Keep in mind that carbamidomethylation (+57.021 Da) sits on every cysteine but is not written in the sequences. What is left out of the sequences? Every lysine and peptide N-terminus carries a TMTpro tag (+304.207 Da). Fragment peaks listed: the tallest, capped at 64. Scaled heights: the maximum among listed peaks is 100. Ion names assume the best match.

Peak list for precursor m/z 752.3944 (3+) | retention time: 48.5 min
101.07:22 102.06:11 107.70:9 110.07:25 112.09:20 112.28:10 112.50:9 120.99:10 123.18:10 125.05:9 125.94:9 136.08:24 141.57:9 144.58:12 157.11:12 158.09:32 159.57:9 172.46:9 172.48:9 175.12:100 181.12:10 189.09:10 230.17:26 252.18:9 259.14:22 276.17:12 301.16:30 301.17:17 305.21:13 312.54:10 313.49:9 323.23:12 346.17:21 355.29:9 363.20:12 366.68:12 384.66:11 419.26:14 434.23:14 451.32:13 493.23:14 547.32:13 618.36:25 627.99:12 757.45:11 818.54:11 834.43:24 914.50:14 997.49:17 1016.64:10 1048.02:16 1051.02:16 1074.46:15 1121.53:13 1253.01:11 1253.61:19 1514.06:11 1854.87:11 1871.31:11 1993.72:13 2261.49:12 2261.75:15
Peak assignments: 175.12 [y1 +R], 276.17 [y2 +T], 363.20 [y3 +S], 434.23 [y4 +A], 547.32 [y5 +L], 618.36 [y6 +A], 834.43 [y8 +SE], 997.49 [y9 +Y], 1253.61 [y11 +QQ], 419.26 [b1 +N], 157.11 [y1-H2O], 158.09 [y1-NH3], 259.14 [y2-NH3], 346.17 [y3-NH3], 301.17 [y6-NH3^2], 914.50 [b5-NH3], 101.07 [Q immonium], 102.06 [E immonium], 112.09 [R-NH3 immonium], 136.08 [Y immonium], 305.21 [tag ion]
Peptide matches:
- NLNREAQQYSEALASTR, probability 0.99
PTMs: only the fixed ones | Molecular formula: C88[13C]7H156N28[15N]2O33 | Share of listed intensity explained: 48% | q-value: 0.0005 | Source protein: Golgi-associated plant pathogenesis-related protein 1 (GLIPR2, Q9H4G4) | Observed mass: 2254.161 Da | Residues whose order the peaks leave open: L2-A6, S10-E11

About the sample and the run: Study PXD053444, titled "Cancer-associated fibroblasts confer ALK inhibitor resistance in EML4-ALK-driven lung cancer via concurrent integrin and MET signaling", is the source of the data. Species sampled: Homo sapiens. Proteins were proteolysed with trypsin. Which instrument and fragmentation? Q Exactive and HCD.